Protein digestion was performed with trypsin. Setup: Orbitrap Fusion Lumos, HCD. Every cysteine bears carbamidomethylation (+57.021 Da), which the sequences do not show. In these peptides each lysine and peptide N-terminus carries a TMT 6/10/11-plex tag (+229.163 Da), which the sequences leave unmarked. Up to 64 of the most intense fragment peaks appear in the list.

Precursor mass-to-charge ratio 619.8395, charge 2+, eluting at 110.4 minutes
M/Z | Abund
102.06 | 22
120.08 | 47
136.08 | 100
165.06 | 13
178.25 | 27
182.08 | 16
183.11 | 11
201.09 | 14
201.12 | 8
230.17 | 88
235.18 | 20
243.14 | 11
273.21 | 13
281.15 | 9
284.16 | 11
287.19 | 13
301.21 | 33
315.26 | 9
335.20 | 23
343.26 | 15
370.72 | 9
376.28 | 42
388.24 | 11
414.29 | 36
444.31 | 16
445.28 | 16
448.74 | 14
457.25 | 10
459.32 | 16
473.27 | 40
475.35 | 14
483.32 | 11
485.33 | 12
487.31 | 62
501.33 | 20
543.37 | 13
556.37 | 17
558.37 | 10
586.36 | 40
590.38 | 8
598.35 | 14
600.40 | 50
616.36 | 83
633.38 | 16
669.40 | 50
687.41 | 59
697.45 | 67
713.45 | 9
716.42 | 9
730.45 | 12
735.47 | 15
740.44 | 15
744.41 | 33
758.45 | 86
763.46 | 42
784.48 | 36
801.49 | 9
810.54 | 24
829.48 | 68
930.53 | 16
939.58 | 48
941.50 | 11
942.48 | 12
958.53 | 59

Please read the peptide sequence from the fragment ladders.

Neutral precursor mass: 1237.664 Da, from m/z 619.8395 at charge 2+.

Starting from a proton (1.007), the b series reads from the N-terminus:
b1 287.19: +286.18 = G with the terminal +229.16
b2 473.27: +186.08 = W
b3 586.36: +113.09 = L/I
b4 687.41: +101.05 = T
b5 758.45: +71.04 = A
b6 829.48: +71.03 = A
b7 958.53: +129.05 = E
Gap from the last b ion to MH+ - H2O: 262.13 = a gap that may be V + Y (this step gives no order)

Reading, N- to C-terminus: GWLTAAE{262.13} (unresolved stretches are given as masses). L = Leu or Ile.

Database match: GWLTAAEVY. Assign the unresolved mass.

262.13: VY, 262.132 by calculation
Peptide mass: 1237.655 Da (calculated).

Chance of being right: 99%
Interpreted peaks:
182.08: y1+
281.15: y2+
287.19: b1+
473.27: b2+
586.36: b3+
687.41: b4+
758.45: b5+
829.48: b6+
958.53: b7+
669.40: b4-H2O+
740.44: b5-H2O+
445.28: a2+
558.37: a3+
730.45: a5+
801.49: a6+
930.53: a7+
102.06: immonium E
136.08: immonium Y
230.17: intact tag